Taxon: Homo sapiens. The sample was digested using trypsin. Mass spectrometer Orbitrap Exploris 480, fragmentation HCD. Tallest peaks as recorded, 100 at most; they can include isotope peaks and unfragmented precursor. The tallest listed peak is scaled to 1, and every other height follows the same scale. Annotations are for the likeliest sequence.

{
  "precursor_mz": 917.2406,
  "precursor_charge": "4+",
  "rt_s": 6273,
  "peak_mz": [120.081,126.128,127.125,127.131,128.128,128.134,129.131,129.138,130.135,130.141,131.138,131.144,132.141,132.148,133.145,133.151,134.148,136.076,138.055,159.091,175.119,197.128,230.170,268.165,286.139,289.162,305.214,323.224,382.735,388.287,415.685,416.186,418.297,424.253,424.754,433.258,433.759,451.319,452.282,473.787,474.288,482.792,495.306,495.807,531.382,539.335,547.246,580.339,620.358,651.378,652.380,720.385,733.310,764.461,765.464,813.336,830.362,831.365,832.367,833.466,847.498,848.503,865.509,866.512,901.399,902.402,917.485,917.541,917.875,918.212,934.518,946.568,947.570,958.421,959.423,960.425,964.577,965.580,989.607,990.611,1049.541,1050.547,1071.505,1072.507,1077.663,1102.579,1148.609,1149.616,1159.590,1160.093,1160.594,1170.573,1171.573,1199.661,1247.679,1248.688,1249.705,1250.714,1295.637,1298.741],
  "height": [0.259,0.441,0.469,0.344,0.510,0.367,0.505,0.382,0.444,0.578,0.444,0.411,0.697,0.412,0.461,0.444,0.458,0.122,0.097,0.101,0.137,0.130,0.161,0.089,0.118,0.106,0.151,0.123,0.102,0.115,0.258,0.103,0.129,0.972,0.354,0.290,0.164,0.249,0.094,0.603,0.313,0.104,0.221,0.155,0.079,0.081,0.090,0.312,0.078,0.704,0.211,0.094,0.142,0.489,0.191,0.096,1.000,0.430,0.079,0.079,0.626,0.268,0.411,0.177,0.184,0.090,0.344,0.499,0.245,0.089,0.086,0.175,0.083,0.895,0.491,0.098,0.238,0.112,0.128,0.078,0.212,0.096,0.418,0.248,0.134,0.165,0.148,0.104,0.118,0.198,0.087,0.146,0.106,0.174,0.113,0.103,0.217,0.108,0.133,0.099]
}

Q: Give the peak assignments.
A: y1 +R 175.119, y2 +N 289.162, y4 +EE 547.246, y6 +GE 733.310, y7 +P 830.362, y7++ 415.685, y8 +A 901.399, y9 +G 958.421, y10 +I 1071.505, y11 +V 1170.573, y19++ 1159.590, b1 +(+304.21)-F 452.282, b3 +GA 580.339, b4 +A 651.378, b5 +L 764.461, b6 +T 865.509, b7 +V 964.577, b8 +L 1077.663, b10 +GD 1249.705, y7-NH3 813.336, b6-H2O 847.498, b7-H2O 946.568, internal-LGD 286.139, internal-N(+0.98)GDK(+304.21) 720.385, immonium F 120.081, whole tag 305.214, reporter ion 126.128, reporter ion 127.125, reporter ion 127.131, reporter ion 128.128, reporter ion 128.134, reporter ion 129.131, reporter ion 129.138, reporter ion 130.135, reporter ion 130.141, reporter ion 131.138, reporter ion 131.144, reporter ion 132.141, reporter ion 132.148, reporter ion 133.145, reporter ion 133.151, reporter ion 134.148, y7++ iso1 416.186, b4 iso1 652.380, b5 iso1 765.464, y7 iso1 831.365, y7 iso2 832.367, b6-H2O iso1 848.503, b6 iso1 866.512, y8 iso1 902.402, b7-H2O iso1 947.570, y9 iso1 959.423, y9 iso2 960.425, b7 iso1 965.580, y10 iso1 1072.507, y19++ iso1 1160.093, y19++ iso2 1160.594, y11 iso1 1171.573, b10 iso1 1250.714

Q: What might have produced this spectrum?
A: (+304.21)-FGAALTVLGDVN(+0.98)GDK(+304.21)LTDVVIGAPGEEENR
Assignment confidence: strong

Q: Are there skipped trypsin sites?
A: After K15; 1 in total.

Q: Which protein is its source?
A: Integrin alpha-X (ITGAX, P20702), residues 521 to 550.